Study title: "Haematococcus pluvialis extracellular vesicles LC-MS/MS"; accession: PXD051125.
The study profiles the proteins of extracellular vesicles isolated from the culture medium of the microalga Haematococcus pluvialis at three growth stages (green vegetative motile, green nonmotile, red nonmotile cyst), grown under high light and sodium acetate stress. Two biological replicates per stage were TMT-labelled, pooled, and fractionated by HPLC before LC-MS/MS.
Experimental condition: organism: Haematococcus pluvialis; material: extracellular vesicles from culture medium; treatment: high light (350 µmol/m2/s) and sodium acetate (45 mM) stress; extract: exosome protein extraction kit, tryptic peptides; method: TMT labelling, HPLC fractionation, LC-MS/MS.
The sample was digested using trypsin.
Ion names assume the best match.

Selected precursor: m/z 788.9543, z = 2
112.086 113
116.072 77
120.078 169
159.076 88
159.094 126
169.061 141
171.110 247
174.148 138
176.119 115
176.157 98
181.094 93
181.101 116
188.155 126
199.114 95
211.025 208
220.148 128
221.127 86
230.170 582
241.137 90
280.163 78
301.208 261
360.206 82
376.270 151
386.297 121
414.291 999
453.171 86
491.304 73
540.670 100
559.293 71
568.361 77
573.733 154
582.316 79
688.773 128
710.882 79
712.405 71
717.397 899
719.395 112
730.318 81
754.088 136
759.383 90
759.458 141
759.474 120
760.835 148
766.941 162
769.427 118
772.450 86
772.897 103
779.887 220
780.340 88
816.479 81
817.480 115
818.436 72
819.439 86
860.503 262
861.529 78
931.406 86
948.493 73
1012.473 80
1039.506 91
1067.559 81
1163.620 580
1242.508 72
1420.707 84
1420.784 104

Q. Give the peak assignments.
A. y1 at 376.270 | y2 at 491.304 | y4 at 717.397 | y5 at 818.436 | y8 at 1163.620 | y8^2 at 582.316 | b1 at 301.208 | b2 at 414.291 | b5 at 759.458 | b6 at 860.503 | y6-NH3 at 948.493 | a2 at 386.297 | Imm-F at 120.078 | tag ion at 230.170

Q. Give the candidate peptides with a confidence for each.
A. [TMT6plex]-ALPTFTPEDK[TMT6plex]
Reliability: firm, 99%